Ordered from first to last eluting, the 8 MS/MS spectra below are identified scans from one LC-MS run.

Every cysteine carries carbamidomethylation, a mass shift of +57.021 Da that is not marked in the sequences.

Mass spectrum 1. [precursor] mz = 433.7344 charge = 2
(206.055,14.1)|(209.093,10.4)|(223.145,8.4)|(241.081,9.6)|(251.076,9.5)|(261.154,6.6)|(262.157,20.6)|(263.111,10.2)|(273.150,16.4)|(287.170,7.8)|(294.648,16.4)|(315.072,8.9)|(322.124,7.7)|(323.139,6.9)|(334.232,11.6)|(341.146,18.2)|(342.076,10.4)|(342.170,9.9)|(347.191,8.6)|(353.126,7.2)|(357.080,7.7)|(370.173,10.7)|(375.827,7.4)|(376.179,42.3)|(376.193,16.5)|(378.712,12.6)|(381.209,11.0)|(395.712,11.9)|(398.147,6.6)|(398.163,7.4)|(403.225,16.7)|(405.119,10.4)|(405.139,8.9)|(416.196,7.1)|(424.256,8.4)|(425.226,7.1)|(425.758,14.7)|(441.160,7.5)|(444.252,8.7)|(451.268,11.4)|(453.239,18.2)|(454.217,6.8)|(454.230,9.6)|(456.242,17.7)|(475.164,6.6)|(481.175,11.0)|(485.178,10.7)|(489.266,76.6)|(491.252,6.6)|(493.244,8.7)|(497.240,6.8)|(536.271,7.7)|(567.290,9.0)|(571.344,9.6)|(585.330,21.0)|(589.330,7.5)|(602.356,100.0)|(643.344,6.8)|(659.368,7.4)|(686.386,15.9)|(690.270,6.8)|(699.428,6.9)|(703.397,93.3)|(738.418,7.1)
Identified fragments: 261.154: y2 +NK, 376.179: y3 +D, 489.266: y4 +L, 602.356: y5 +L, 703.397: y6 +T, 585.330: y5-17, 425.226: precursor-17^2, 456.242: internal LLDN
Sequence: YTLLDNK - high, 98%

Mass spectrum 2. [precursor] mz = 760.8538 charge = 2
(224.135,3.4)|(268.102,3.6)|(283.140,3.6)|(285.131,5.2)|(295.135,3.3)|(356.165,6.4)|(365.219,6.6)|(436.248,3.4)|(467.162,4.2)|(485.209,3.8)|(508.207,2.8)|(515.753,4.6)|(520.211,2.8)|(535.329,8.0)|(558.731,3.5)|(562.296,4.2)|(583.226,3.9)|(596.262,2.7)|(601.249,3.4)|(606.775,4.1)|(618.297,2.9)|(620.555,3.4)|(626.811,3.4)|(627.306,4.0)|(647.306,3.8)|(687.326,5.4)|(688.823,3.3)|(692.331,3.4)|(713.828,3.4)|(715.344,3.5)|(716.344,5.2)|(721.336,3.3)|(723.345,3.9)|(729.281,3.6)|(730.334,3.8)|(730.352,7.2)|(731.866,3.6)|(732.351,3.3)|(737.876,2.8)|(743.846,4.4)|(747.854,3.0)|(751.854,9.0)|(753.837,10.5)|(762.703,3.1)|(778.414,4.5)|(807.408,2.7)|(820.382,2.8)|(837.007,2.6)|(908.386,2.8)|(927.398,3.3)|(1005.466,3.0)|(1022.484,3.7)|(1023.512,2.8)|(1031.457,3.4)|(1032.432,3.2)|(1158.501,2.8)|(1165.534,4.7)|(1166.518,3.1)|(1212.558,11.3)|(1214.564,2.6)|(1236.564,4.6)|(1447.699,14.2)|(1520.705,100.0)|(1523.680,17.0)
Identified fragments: 365.219: y3 +FAK, 436.248: y4 +A, 535.329: y5 +V, 778.414: y8 +AGD, 1165.534: y11 +EEE, 1236.564: y12 +A, 687.326: y13^2 +H, 285.131: b2 +FH, 356.165: b3 +A, 485.209: b4 +E, 751.854: precursor-18^2
Sequence: FHAEEEAGDVAFAK - high, 99%

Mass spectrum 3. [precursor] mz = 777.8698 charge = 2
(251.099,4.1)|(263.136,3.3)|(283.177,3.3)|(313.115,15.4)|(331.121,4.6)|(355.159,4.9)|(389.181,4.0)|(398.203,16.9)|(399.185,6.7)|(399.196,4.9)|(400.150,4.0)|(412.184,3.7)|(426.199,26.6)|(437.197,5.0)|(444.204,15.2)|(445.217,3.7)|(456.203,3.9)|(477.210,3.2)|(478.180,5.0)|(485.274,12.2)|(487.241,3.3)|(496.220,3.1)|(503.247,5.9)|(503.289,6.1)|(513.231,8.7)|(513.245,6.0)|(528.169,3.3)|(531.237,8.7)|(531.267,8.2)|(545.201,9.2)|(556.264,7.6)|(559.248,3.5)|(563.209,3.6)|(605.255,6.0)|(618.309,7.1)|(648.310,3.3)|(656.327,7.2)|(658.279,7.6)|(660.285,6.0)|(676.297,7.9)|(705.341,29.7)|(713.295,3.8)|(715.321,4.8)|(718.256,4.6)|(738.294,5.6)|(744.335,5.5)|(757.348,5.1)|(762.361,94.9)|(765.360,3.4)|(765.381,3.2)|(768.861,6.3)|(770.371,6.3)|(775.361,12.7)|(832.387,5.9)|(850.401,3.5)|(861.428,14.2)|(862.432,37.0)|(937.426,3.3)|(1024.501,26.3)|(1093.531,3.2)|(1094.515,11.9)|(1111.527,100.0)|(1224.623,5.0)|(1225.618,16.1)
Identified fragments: 503.289: y4, 618.309: y5 +D, 705.341: y6 +S, 762.361: y7 +G, 861.428: y8 +V, 1024.501: y9 +Y, 1111.527: y10 +S, 556.264: y10^2, 1224.623: y11 +I, 656.327: y12^2 +S, 331.121: b4, 444.204: b5 +I, 531.237: b6 +S, 850.401: b9 +YVG, 937.426: b10 +S, 485.274: y4-18, 1093.531: y10-18, 1094.515: y10-17, 313.115: b4-18, 426.199: b5-18, 513.231: b6-18, 676.297: b7-18, 775.361: b8-18, 832.387: b9-18, 503.247: a6, 768.861: precursor-18^2
Sequence: DGASISYVGSDENIK - high, 99%

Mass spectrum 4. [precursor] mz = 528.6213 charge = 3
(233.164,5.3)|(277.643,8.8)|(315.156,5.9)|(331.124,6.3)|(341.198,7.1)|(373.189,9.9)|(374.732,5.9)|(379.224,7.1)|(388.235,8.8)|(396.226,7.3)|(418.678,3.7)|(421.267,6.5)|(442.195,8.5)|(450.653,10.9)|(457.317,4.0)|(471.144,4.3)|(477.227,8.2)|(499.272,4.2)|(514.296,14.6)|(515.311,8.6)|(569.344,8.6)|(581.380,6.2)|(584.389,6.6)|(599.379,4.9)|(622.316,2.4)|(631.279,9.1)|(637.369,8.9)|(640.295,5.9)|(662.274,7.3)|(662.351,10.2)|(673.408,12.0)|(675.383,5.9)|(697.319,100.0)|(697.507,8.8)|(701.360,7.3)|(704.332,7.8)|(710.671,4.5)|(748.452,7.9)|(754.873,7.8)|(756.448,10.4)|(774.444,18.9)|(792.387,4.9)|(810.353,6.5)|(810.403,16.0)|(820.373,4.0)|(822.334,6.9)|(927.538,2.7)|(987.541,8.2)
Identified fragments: 477.227: y4, 640.295: y5 +Y, 697.319: y6 +G, 810.403: y7 +L, 662.351: y12^2, 673.408: b6, 774.444: b7 +T, 792.387: y7-18, 756.448: b7-18, 927.538: b9-17, 233.164: a2, 331.124: internal SNE
Sequence: FIKVGQTLGYSNEK - fairly high, 90%

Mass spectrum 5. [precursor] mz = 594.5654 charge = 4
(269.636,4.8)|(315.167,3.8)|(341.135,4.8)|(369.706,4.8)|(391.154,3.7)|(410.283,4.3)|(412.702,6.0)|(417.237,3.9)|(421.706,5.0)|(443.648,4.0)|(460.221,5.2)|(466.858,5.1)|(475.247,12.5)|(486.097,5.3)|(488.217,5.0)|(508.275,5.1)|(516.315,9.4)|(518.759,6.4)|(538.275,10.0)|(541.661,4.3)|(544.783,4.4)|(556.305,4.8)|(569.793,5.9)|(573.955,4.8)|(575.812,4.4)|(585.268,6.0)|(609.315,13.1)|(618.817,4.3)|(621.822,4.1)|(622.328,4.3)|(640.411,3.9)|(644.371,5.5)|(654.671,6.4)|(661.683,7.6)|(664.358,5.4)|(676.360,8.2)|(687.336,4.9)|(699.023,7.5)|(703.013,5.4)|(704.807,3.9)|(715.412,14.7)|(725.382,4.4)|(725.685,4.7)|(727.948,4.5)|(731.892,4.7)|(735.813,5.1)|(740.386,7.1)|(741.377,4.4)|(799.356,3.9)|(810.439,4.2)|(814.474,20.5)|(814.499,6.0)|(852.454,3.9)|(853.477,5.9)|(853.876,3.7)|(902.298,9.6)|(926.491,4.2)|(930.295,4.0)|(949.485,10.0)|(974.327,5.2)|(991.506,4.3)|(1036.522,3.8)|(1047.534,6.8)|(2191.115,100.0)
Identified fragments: 538.275: y4, 269.636: y4^2, 609.315: y5 +A, 949.485: y8 +PDK, 475.247: y8^2, 1036.522: y9 +S, 518.759: y9^2, 618.817: y11^2 +SL, 852.454: y15^2, 1047.534: y18^2 +NEF, 2191.115: y19 +P, 315.167: internal DKA, 488.217: internal PNEF, 585.268: internal PNEFP
Sequence: ALPNEFPKEISLSPDKAEHPR - fairly high, 90%

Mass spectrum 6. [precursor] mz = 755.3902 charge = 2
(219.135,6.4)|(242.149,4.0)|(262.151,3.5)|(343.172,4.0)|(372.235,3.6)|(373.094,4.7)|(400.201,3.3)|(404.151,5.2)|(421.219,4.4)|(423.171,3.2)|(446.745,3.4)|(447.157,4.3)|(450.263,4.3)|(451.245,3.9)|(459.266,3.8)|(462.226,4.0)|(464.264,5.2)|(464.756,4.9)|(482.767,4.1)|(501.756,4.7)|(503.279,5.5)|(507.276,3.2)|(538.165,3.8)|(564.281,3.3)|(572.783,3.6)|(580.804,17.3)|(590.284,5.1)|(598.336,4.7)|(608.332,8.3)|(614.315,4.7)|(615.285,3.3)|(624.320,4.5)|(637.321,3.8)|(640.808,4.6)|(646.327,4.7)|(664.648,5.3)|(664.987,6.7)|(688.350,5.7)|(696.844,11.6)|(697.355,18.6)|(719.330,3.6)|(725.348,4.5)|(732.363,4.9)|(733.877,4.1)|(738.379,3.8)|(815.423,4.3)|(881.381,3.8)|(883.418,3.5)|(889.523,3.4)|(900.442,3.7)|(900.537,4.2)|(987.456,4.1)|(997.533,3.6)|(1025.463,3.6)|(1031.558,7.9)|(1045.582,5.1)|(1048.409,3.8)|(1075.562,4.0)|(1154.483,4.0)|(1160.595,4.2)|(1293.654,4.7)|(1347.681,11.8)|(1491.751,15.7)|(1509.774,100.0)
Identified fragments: 219.135: y2 +TV, 697.355: y6, 372.235: b3 +RKS, 598.336: b5 +PE, 1160.595: b10, 580.804: b10^2, 646.327: b11^2 +M, 696.844: b12^2 +T, 637.321: b11-18^2, 688.350: b12-17^2, 1509.774: precursor
Sequence: RKSPETNLFSMTV - high, 99%

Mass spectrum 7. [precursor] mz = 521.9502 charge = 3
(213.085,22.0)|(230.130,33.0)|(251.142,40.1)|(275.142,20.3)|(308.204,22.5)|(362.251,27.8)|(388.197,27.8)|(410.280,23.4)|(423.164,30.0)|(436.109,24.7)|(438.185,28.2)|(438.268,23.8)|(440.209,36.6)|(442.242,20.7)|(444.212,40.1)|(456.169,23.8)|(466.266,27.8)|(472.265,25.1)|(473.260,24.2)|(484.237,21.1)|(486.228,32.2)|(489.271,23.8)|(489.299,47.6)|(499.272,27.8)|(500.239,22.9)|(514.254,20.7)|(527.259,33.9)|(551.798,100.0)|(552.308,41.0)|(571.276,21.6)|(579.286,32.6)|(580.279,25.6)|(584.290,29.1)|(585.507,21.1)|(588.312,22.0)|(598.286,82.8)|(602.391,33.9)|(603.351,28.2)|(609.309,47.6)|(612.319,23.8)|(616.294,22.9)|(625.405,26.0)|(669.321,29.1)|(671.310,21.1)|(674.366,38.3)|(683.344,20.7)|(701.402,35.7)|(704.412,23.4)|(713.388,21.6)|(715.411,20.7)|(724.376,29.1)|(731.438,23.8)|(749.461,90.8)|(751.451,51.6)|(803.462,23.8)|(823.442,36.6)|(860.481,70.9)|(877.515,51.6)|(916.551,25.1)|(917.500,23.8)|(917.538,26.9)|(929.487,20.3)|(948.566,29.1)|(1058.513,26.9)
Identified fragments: 489.299: y4, 602.391: y5 +L, 749.461: y6 +F, 877.515: y7 +Q, 948.566: y8 +A, 616.294: b7, 731.438: y6-18, 860.481: y7-17, 466.266: y8-17^2, 440.209: b5-18, 598.286: b7-18, 669.321: b8-18, 1058.513: b11-17
Sequence: TIDGATGAQFLQTLK - fairly high, 90%

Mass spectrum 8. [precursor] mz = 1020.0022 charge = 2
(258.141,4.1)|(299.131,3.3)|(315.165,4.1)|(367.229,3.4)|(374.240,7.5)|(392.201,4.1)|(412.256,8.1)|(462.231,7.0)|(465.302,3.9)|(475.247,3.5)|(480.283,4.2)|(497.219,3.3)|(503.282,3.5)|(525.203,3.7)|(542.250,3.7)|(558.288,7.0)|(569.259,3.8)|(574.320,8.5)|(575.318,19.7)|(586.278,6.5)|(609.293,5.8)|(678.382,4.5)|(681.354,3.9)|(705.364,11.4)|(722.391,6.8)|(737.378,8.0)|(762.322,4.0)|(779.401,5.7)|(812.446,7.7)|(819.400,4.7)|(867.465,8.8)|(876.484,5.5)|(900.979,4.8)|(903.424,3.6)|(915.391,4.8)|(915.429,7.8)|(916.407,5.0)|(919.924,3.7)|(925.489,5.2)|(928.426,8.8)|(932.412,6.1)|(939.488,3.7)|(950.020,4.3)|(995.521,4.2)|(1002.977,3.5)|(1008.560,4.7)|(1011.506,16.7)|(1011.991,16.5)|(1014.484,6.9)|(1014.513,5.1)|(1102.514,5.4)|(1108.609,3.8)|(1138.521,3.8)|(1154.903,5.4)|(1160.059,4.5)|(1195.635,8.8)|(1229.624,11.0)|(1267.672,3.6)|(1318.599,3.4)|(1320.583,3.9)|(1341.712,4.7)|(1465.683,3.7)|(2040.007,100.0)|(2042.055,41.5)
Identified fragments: 374.240: y3 +VQK, 503.282: y4 +E, 574.320: y5 +A, 737.378: y6 +Y, 1102.514: y9 +SDY, 412.256: b4, 575.318: b5 +Y, 722.391: b6 +F, 558.288: b5-17, 705.364: b6-17, 819.400: b7-17
Sequence: ALLNYFNTSDYYAEVQK - fairly high, 90%

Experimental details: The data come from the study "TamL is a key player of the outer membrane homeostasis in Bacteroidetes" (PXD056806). The origin of the sample is Flavobacterium johnsoniae. The sample: medium: CYE medium. Peptides were produced with trypsin as the protease. Tandem mass spectra were obtained on timsTOF Pro.